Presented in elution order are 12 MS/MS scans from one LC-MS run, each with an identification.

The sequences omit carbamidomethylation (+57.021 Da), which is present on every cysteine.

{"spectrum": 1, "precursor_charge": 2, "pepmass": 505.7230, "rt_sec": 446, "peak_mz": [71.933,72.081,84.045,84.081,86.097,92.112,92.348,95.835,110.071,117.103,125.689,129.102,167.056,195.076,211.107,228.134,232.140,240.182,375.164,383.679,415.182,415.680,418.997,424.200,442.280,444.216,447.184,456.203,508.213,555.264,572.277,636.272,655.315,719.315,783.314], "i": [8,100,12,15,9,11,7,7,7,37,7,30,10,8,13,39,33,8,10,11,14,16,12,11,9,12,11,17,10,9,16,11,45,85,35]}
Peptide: VQM(ox)QM(ox)EGR, 99%
Matched intensity: 56%
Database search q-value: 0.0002
Ion assignments: 232.140 -> y2 +GR; 508.213 -> y4 +M(ox)E; 636.272 -> y5 +Q; 783.314 -> y6 +M(ox); 228.134 -> b2 +VQ; 375.164 -> b3 +M(ox); 444.216 -> y4-CH4SO; 572.277 -> y5-CH4SO; 719.315 -> y6-CH4SO; 447.184 -> y7-H2O 2+; 211.107 -> b2-NH3; 72.081 -> immonium V; 84.045 -> immonium E-H2O

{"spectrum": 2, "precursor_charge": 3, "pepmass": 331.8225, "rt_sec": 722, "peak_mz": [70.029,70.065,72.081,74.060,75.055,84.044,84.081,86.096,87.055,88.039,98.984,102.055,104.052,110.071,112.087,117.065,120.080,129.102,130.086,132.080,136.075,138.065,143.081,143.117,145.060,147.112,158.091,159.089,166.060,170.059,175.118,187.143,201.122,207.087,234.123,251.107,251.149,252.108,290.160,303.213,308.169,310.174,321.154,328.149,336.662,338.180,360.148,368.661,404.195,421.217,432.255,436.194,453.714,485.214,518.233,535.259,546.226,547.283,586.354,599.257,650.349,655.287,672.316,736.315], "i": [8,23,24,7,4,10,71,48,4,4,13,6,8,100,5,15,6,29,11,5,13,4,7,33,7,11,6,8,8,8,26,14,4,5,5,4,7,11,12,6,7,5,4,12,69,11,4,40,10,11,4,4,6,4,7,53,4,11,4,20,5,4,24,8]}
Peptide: SGIHNM(ox)YR, 99%
Matched intensity: 53%
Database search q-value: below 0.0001
Protein's organism: Mytilus edulis
Ion assignments: 175.118 -> y1 +R; 338.180 -> y2 +Y; 485.214 -> y3 +M(ox); 599.257 -> y4 +N; 736.315 -> y5 +H; 368.661 -> y5 2+; 453.714 -> y7 2+ +GI; 145.060 -> b2 +SG; 158.091 -> y1-NH3; 321.154 -> y2-NH3; 421.217 -> y3-CH4SO; 535.259 -> y4-CH4SO; 672.316 -> y5-CH4SO; 336.662 -> y5-CH4SO 2+; 360.148 -> y5-NH3 2+; 117.065 -> a2; 308.169 -> GIH internal; 86.096 -> immonium L/I; 87.055 -> immonium N; 104.052 -> immonium M; 110.071 -> immonium H; 112.087 -> immonium R-NH3; 136.075 -> immonium Y

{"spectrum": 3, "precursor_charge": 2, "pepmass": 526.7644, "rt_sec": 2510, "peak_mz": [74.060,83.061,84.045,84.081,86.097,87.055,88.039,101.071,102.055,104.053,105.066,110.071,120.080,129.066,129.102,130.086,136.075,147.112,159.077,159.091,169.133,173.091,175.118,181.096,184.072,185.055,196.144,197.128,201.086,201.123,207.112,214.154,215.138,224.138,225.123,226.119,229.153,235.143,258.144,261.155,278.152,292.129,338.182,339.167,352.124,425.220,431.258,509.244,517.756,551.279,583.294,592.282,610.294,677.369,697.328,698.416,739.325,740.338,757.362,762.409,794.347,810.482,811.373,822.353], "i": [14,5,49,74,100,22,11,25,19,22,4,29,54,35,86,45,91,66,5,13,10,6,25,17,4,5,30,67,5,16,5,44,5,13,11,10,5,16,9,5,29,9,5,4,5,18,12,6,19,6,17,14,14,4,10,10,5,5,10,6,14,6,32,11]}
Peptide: QINNGTFMK, 99%
Matched intensity: 60%
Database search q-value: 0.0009
Protein's organism: Mytilus edulis
Ion assignments: 147.112 -> y1 +K; 278.152 -> y2 +M; 425.220 -> y3 +F; 583.294 -> y5 +GT; 697.328 -> y6 +N; 811.373 -> y7 +N; 129.102 -> y1-H2O; 130.086 -> y1-NH3; 794.347 -> y7-NH3; 224.138 -> b2-H2O; 225.123 -> b2-NH3; 338.182 -> b3-H2O; 339.167 -> b3-NH3; 509.244 -> b5-H2O; 610.294 -> b6-H2O; 757.362 -> b7-H2O; 101.071 -> a1; 214.154 -> a2; 517.756 -> precursor-H2O 2+; 159.077 -> GT internal; 74.060 -> immonium T; 84.045 -> immonium Q-NH3; 84.081 -> immonium K-NH3; 86.097 -> immonium L/I; 87.055 -> immonium N; 104.053 -> immonium M; 120.080 -> immonium F

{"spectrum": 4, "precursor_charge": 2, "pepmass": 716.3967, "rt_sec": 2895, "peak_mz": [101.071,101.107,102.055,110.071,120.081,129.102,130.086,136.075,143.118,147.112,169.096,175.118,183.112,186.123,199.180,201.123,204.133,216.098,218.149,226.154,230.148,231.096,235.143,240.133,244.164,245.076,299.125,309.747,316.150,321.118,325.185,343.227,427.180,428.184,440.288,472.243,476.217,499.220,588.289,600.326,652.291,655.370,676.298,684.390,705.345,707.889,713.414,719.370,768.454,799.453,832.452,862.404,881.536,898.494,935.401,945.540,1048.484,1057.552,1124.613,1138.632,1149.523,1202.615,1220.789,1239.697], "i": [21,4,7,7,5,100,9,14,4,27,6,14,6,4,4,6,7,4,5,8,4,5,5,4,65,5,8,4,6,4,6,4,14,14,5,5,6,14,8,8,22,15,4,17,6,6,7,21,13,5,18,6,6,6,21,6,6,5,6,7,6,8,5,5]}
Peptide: KTEQLISQM(ox)LPK, 99%
Matched intensity: 55%
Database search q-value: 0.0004
Protein's organism: Mytilus edulis
Ion assignments: 147.112 -> y1 +K; 244.164 -> y2 +P; 719.370 -> y6; 832.452 -> y7 +I; 945.540 -> y8 +L; 230.148 -> b2 +KT; 600.326 -> b5 +EQL; 713.414 -> b6 +I; 129.102 -> y1-H2O; 130.086 -> y1-NH3; 226.154 -> y2-H2O; 655.370 -> y6-CH4SO; 768.454 -> y7-CH4SO; 881.536 -> y8-CH4SO; 1138.632 -> y10-CH4SO; 101.107 -> a1; 684.390 -> precursor-CH4SO 2+; 707.889 -> precursor-NH3 2+; 476.217 -> ISQM(ox) internal; 101.071 -> immonium Q; 102.055 -> immonium E

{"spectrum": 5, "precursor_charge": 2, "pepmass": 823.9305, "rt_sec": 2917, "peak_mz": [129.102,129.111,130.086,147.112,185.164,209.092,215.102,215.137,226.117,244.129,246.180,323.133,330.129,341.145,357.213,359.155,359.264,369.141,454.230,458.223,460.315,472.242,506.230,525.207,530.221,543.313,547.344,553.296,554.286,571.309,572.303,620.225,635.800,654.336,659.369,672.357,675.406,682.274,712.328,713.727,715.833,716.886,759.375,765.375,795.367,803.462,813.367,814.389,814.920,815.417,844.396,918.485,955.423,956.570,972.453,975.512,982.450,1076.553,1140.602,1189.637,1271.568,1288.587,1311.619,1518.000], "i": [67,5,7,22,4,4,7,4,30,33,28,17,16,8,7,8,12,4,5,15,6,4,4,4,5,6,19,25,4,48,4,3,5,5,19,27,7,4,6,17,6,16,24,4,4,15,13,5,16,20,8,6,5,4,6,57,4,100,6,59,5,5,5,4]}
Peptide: VDDKLTGDQQSTIVK, 99%
Matched intensity: 78%
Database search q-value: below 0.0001
Protein's organism: Mytilus edulis
Ion assignments: 147.112 -> y1 +K; 246.180 -> y2 +V; 359.264 -> y3 +I; 460.315 -> y4 +T; 547.344 -> y5 +S; 675.406 -> y6 +Q; 803.462 -> y7 +Q; 918.485 -> y8 +D; 975.512 -> y9 +G; 1076.553 -> y10 +T; 1189.637 -> y11 +L; 659.369 -> y12 2+ +K; 716.886 -> y13 2+ +D; 215.102 -> b2 +VD; 330.129 -> b3 +D; 458.223 -> b4 +K; 571.309 -> b5 +L; 672.357 -> b6 +T; 844.396 -> b8 +GD; 972.453 -> b9 +Q; 1288.587 -> b12 +QST; 129.102 -> y1-H2O; 130.086 -> y1-NH3; 553.296 -> b5-H2O; 554.286 -> b5-NH3; 654.336 -> b6-H2O; 955.423 -> b9-NH3; 1271.568 -> b12-NH3; 635.800 -> b12-H2O 2+; 543.313 -> a5; 814.920 -> precursor-H2O 2+; 815.417 -> precursor-NH3 2+; 215.137 -> LT internal; 244.129 -> DK internal; 357.213 -> DKL internal; 359.155 -> DDK internal; 472.242 -> DDKL internal

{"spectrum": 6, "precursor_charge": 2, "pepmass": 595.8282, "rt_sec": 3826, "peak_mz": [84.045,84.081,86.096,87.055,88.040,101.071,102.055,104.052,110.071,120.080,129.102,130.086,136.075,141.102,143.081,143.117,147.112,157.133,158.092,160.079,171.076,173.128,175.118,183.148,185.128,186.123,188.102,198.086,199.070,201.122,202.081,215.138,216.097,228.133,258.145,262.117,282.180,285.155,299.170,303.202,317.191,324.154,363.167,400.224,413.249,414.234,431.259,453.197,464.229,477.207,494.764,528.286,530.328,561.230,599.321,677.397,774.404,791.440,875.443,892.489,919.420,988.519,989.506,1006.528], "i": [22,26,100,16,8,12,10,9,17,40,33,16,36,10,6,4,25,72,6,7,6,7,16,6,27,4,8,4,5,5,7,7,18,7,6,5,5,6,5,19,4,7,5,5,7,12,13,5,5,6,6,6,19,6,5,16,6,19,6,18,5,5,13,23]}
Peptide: ALNTNFVQGVK, 99%
Matched intensity: 72%
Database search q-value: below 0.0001
Protein's organism: Mytilus edulis
Ion assignments: 147.112 -> y1 +K; 303.202 -> y3 +GV; 431.259 -> y4 +Q; 530.328 -> y5 +V; 677.397 -> y6 +F; 791.440 -> y7 +N; 892.489 -> y8 +T; 1006.528 -> y9 +N; 185.128 -> b2 +AL; 299.170 -> b3 +N; 129.102 -> y1-H2O; 130.086 -> y1-NH3; 413.249 -> y4-H2O; 414.234 -> y4-NH3; 988.519 -> y9-H2O; 989.506 -> y9-NH3; 494.764 -> y9-H2O 2+; 157.133 -> a2; 188.102 -> NT-CO internal; 198.086 -> NT-H2O internal; 216.097 -> NT internal; 228.133 -> LN internal; 262.117 -> NF internal; 285.155 -> VQG internal; 363.167 -> TNF internal; 477.207 -> NTNF internal; 84.045 -> immonium Q-NH3; 84.081 -> immonium K-NH3; 86.096 -> immonium L/I; 87.055 -> immonium N; 101.071 -> immonium Q; 120.080 -> immonium F

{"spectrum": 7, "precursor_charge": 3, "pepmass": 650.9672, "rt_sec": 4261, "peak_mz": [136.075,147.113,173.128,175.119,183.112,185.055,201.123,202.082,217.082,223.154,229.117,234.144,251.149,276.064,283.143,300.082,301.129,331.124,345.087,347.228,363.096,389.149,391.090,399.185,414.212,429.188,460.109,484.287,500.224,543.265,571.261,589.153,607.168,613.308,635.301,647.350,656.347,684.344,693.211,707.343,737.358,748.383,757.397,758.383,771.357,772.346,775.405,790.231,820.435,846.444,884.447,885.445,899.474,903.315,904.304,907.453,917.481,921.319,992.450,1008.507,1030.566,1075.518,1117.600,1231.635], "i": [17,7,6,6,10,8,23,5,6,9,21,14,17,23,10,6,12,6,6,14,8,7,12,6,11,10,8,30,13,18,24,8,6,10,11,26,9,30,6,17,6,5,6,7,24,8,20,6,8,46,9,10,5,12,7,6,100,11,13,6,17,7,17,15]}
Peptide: IDCDSENSIAAQYHISK, 99%
Matched intensity: 65%
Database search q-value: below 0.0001
Protein's organism: Mytilus edulis
Ion assignments: 147.113 -> y1 +K; 234.144 -> y2 +S; 347.228 -> y3 +I; 484.287 -> y4 +H; 647.350 -> y5 +Y; 775.405 -> y6 +Q; 846.444 -> y7 +A; 917.481 -> y8 +A; 1030.566 -> y9 +I; 1117.600 -> y10 +S; 1231.635 -> y11 +N; 229.117 -> b2 +ID; 389.149 -> b3 +C; 921.319 -> b8; 757.397 -> y6-H2O; 758.383 -> y6-NH3; 899.474 -> y8-H2O; 903.315 -> b8-H2O; 904.304 -> b8-NH3; 201.123 -> a2; 202.082 -> NS internal; 217.082 -> SE internal; 223.154 -> HI-CO internal; 251.149 -> HI internal; 276.064 -> DC internal; 301.129 -> YH internal; 331.124 -> SEN internal; 345.087 -> CDS-H2O internal; 363.096 -> CDS internal; 391.090 -> DCD internal; 414.212 -> YHI internal; 429.188 -> QYH internal; 500.224 -> AQYH internal; 136.075 -> immonium Y

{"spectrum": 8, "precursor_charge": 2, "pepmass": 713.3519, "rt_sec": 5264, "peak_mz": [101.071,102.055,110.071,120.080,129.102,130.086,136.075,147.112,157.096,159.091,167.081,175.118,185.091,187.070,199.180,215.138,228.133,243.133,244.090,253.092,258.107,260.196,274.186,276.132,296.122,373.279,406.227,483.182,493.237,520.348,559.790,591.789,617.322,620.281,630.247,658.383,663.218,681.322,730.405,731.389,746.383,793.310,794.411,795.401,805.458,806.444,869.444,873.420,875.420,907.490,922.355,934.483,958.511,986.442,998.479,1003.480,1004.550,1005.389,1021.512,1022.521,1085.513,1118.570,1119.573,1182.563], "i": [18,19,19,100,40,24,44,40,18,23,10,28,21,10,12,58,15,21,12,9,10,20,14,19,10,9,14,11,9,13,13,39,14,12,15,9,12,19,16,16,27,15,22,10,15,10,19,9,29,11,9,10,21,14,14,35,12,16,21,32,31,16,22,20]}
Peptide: AGFQDIIM(ox)QGTTK, 99%
Matched intensity: 31%
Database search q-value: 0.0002
Protein's organism: Mytilus edulis
Ion assignments: 147.112 -> y1 +K; 406.227 -> y4 +GTT; 681.322 -> y6 +M(ox)Q; 794.411 -> y7 +I; 907.490 -> y8 +I; 1022.521 -> y9 +D; 276.132 -> b3 +AGF; 129.102 -> y1-H2O; 130.086 -> y1-NH3; 617.322 -> y6-CH4SO; 730.405 -> y7-CH4SO; 958.511 -> y9-CH4SO; 101.071 -> a2; 120.080 -> immonium F

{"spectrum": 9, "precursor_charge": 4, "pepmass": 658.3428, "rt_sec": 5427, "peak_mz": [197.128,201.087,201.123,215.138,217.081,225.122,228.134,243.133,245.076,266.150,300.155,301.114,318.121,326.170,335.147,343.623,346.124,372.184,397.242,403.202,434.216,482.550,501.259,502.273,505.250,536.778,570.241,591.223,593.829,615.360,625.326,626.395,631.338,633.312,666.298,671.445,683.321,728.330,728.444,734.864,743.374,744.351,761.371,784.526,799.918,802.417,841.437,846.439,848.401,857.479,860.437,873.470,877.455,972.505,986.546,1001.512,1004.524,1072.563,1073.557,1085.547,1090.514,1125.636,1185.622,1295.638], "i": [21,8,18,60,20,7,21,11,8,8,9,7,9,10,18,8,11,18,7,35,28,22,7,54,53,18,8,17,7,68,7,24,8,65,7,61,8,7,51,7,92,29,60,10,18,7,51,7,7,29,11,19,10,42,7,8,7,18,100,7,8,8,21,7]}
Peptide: AAETILHQHAIQGDITAVQQAVCR, 90%
Matched intensity: 38%
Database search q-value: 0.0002
Protein's organism: Mytilus edulis
Ion assignments: 335.147 -> y2 +CR; 434.216 -> y3 +V; 505.250 -> y4 +A; 633.312 -> y5 +Q; 761.371 -> y6 +Q; 860.437 -> y7 +V; 1001.512 -> b9; 501.259 -> b9 2+; 1072.563 -> b10 +A; 536.778 -> b10 2+; 1185.622 -> b11 +I; 743.374 -> b14 2+ +QGD; 799.918 -> b15 2+ +I; 318.121 -> y2-NH3; 744.351 -> y6-NH3; 846.439 -> b8-H2O; 734.864 -> b14-NH3 2+; 841.437 -> b16-H2O 2+; 877.455 -> b17-NH3 2+; 301.114 -> QGD internal

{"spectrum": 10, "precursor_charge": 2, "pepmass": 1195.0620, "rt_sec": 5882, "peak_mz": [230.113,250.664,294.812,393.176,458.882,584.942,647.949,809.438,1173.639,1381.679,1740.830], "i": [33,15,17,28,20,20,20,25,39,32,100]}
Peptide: TQYAANPFDSINEEEIEKYK, 90%
Matched intensity: 62%
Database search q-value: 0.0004
Protein's organism: Mytilus edulis
Ion assignments: 809.438 -> y6; 1381.679 -> y11; 1740.830 -> y14 +PFD; 230.113 -> b2 +TQ; 393.176 -> b3 +Y

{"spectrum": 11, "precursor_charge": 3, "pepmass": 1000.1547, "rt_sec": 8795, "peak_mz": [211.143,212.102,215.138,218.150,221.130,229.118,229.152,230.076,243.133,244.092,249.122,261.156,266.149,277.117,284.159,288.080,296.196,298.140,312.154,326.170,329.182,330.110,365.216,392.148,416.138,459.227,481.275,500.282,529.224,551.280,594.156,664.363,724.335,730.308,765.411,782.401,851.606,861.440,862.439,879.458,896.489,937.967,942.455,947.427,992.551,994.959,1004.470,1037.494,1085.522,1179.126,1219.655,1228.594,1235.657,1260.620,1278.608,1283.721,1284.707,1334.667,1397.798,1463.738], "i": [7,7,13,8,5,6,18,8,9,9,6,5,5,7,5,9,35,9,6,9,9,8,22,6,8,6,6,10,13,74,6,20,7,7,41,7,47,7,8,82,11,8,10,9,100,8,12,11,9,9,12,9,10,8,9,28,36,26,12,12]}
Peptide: LSIETNDETKEQFEDNIINTIGEFAK, 90%
Matched intensity: 55%
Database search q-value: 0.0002
Protein's organism: Mytilus edulis
Ion assignments: 218.150 -> y2 +AK; 365.216 -> y3 +F; 551.280 -> y5 +GE; 664.363 -> y6 +I; 765.411 -> y7 +T; 879.458 -> y8 +N; 992.551 -> y9 +I; 1219.655 -> y11 +NI; 1463.738 -> y13 +ED; 1278.608 -> y22 2+; 1260.620 -> b11; 947.427 -> b16 2+; 861.440 -> y8-H2O; 862.439 -> y8-NH3; 296.196 -> b3-H2O; 994.959 -> b17-H2O 2+; 215.138 -> TI internal; 230.076 -> ND internal; 243.133 -> IE internal; 249.122 -> FE-CO internal; 277.117 -> FE internal; 329.182 -> INT internal; 392.148 -> FED internal

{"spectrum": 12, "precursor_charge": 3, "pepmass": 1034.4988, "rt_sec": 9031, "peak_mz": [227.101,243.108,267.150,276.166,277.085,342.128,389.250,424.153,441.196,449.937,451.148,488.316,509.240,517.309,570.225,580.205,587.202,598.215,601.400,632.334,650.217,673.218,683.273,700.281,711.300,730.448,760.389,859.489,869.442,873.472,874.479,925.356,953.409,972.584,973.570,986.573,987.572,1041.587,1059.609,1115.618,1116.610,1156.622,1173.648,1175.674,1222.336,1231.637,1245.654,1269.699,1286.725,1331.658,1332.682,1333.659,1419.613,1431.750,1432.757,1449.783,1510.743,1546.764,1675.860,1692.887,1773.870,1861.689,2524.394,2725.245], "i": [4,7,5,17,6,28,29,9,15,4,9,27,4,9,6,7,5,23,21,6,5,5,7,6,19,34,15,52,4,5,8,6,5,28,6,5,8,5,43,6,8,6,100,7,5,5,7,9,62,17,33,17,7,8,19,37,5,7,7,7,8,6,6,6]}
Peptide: SSM(ox)EFINQNDDLNQYLNSLEEIVITR, 99%
Matched intensity: 64%
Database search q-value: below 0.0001
Ion assignments: 276.166 -> y2 +TR; 389.250 -> y3 +I; 488.316 -> y4 +V; 601.400 -> y5 +I; 730.448 -> y6 +E; 859.489 -> y7 +E; 972.584 -> y8 +L; 1059.609 -> y9 +S; 1173.648 -> y10 +N; 1286.725 -> y11 +L; 1449.783 -> y12 +Y; 451.148 -> b4; 598.215 -> b5 +F; 711.300 -> b6 +I; 953.409 -> b8 +NQ; 1041.587 -> y9-H2O; 1156.622 -> y10-NH3; 1269.699 -> y11-NH3; 1432.757 -> y12-NH3; 580.205 -> b5-H2O; 570.225 -> a5; 243.108 -> NQ internal; 277.085 -> M(ox)E internal; 424.153 -> M(ox)EF internal

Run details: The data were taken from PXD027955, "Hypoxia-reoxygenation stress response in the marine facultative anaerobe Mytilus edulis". Source species: Mytilus edulis. Sample conditions: material: digestive gland mitochondria; extract: phosphoprotein enrichment; treatment: normoxic control. Digestion: trypsin. The instrument used was Q Exactive.